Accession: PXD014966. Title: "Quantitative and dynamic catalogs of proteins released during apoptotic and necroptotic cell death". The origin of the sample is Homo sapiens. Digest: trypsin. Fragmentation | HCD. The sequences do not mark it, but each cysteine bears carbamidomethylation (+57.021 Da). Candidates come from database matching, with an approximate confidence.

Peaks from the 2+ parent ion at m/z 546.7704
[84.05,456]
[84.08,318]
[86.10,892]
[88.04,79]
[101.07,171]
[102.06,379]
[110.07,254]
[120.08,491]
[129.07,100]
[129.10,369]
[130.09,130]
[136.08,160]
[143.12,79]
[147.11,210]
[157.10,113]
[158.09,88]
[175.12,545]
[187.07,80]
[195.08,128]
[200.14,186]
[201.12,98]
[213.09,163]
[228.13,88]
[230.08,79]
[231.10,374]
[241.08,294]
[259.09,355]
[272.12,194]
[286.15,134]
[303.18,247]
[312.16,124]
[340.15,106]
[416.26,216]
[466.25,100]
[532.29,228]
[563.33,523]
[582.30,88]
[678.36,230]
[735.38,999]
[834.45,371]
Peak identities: y1 (175.12), y2 (303.18), y3 (416.26), y4 (563.33), y5 (678.36), y6 (735.38), y7 (834.45), b2 (259.09), y1-NH3 (158.09), y2-NH3 (286.15), b2-H2O (241.08), b3-H2O (340.15), a1 (102.06), a2 (231.10), internal VG-CO (129.10), internal VG (157.10), internal VGD (272.12), imm E-H2O (84.05), imm L/I (86.10), imm D (88.04), imm Q (101.07), imm F (120.08)
Best match: EEVGDFIQR - 0.99
Molecular formula: C47H73N13O17 | Calculated monoisotopic mass: 1091.5247 Da | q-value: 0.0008 | Protein match: Chromodomain-helicase-DNA-binding protein 1-like (CHD1L, Q86WJ1) | Location: 228-236 | Taxon: Homo sapiens